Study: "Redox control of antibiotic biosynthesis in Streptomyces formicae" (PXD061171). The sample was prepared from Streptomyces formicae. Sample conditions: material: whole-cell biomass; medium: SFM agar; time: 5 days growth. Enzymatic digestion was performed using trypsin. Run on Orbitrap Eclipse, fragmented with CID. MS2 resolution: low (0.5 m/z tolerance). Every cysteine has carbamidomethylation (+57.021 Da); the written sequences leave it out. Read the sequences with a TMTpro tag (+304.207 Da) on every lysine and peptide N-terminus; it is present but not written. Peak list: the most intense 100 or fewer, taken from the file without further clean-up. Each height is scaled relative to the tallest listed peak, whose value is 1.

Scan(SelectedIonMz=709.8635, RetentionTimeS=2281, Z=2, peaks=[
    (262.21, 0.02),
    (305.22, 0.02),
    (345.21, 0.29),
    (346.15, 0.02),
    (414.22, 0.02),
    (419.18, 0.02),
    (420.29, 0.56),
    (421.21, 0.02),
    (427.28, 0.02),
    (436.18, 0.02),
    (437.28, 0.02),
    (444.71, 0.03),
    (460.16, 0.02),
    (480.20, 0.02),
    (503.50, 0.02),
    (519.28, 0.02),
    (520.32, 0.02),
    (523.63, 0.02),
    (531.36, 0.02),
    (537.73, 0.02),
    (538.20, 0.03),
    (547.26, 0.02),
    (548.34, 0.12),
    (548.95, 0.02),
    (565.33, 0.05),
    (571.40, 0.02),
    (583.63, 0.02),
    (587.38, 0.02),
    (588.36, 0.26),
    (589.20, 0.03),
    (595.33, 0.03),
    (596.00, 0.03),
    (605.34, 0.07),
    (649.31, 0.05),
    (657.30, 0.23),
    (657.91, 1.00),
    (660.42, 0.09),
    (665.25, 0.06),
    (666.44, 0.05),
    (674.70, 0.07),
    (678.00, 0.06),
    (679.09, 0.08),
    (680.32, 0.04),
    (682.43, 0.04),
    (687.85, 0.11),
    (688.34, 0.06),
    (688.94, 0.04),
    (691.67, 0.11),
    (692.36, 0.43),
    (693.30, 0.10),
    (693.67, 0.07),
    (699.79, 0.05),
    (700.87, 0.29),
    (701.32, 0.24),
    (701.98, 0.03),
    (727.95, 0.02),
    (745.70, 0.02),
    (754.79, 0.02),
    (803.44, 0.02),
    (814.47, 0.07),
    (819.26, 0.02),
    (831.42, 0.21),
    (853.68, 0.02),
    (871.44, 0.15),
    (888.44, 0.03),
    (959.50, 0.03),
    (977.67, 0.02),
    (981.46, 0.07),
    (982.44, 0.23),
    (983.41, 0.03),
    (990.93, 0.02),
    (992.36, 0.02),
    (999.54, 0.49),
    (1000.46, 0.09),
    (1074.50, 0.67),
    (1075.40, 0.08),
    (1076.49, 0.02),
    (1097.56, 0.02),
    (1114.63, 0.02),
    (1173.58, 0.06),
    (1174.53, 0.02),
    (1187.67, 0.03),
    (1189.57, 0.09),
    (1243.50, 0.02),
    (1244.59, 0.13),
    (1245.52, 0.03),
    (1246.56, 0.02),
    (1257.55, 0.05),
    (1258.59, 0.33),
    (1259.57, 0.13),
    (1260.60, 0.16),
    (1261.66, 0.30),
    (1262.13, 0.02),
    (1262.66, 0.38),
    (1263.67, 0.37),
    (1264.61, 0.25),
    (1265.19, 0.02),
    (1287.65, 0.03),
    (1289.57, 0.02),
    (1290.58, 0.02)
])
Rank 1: DQGPEGADVAR
Probability correct: 0.99
PTMs: only the fixed ones; Formula: C52[13C]7H96N16[15N]2O22; Precursor mass error: +0.2 ppm; Explained intensity: 40%; Cleavages seen: 9 of 10; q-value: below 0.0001; Protein match: Uncharacterized protein (KY5_4970, A0A291QEJ6); Location: 689-699; Taxon: Streptomyces formicae; Measured neutral mass: 1417.712 Da; Stretches of unproven order: P4-E5
Labelled peaks: 345.21 -> y3+, 460.16 -> y4+, 588.36 -> y6+, 871.44 -> y9+, 999.54 -> y10+, 420.29 -> b1+, 548.34 -> b2+, 605.34 -> b3+, 831.42 -> b5+, 888.44 -> b6+, 959.50 -> b7+, 1074.50 -> b8+, 1173.58 -> b9+, 1244.59 -> b10+, 981.46 -> y10-H2O+, 982.44 -> y10-NH3+, 587.38 -> b3-H2O+, 803.44 -> a5+, 700.87 -> precursor-H2O++, 421.21 -> b1+ iso1, 589.20 -> y6+ iso1, 983.41 -> y10-NH3+ iso1, 1000.46 -> y10+ iso1, 1075.40 -> b8+ iso1, 1174.53 -> b9+ iso1, 1245.52 -> b10+ iso1